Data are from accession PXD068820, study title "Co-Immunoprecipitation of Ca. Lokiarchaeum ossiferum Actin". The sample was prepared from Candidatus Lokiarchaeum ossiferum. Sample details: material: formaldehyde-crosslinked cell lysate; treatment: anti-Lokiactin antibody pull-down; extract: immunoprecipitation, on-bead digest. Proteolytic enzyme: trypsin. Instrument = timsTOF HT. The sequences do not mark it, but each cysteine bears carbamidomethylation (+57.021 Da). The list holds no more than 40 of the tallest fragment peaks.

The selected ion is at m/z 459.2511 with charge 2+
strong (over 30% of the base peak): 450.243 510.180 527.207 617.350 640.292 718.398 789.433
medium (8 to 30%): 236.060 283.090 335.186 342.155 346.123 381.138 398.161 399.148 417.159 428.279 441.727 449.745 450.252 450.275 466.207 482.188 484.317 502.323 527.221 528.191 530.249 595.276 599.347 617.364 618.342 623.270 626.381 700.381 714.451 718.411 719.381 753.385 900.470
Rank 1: QATDEILK
Probability correct: 99%
Modified residues: none
Molecular formula: C39H68N10O15
Calculated mass: 916.4866 Da
Precursor error: +1.2 ppm
Intensity explained: 58%
Bonds covered: 4 of 7
Species: Candidatus Lokiarchaeum
Residues the ladder does not order: E5-K8
Peak labels:
ion	m/z
internal TDE	346.123
b4-H2O	398.161
b4-NH3	399.148
internal ATDE	417.159
prec-H2O++	450.243
y4-H2O	484.317
y4	502.323
b5-H2O	527.207
b5-NH3	528.191
y5-H2O	599.347
y5	617.350
b6-H2O	640.292
y6-H2O	700.381
y6	718.398
b7-H2O	753.385
y7	789.433